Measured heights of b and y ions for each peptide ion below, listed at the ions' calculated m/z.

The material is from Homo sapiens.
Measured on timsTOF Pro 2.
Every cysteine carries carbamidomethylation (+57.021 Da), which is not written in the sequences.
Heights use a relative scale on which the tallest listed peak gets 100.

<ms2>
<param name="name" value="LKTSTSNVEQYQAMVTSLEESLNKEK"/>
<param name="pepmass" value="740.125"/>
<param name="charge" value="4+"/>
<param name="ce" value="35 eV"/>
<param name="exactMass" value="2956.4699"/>
<mz_array>404.250 488.751 518.293 545.293 631.377 639.333 688.867 718.409 725.862 732.389 754.387 831.457 847.452 853.935 891.441 935.467 960.500 976.495 991.499 999.496 1064.017 1088.558 1089.579 1113.552 1176.611 1277.621 1277.658 1507.767</mz_array>
<intensity_array>10 86 12 32 46 39 67 100 79 21 53 56 23 22 57 50 10 20 24 27 47 11 53 32 20 22 36 37</intensity_array>
<ann>"y3" "y8++" "y4" "y9++" "y5" "y11++" "y12++" "y6" "b13++" "b7" "y13++" "b8" "y7" "y15++" "b16++" "y16++" "b9" "y8" "b18++" "y17++" "y18++" "b10" "y9" "y19++" "y10" "b23++" "y11" "y13"</ann>
</ms2>

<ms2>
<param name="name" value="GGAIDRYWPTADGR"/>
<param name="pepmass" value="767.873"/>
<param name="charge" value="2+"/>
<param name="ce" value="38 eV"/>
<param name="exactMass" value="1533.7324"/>
<mz_array>232.140 299.171 347.167 570.299 616.305 802.384 919.442 965.448 1121.549 1188.580 1303.607</mz_array>
<intensity_array>77 100 81 39 36 12 13 30 78 12 28</intensity_array>
<ann>"y2" "b4" "y3" "b6" "y6" "y7" "b8" "y8" "y9" "b11" "b12"</ann>
</ms2>

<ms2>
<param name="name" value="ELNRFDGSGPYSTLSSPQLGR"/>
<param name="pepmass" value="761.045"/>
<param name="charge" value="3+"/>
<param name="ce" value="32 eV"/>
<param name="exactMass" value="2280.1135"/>
<mz_array>285.672 345.224 473.283 479.769 513.278 537.254 570.336 618.786 657.368 662.302 712.826 744.400 775.373 812.884 857.484 958.532 976.448 1045.564 1236.564 1424.644</mz_array>
<intensity_array>100 37 11 29 51 46 37 46 31 94 63 71 51 89 10 73 10 48 18 25</intensity_array>
<ann>"y5++" "y3" "y4" "y9++" "b4" "b10++" "y5" "b11++" "y6" "b12++" "b13++" "y7" "b6" "b15++" "y8" "y9" "b9" "y10" "b11" "b13"</ann>
</ms2>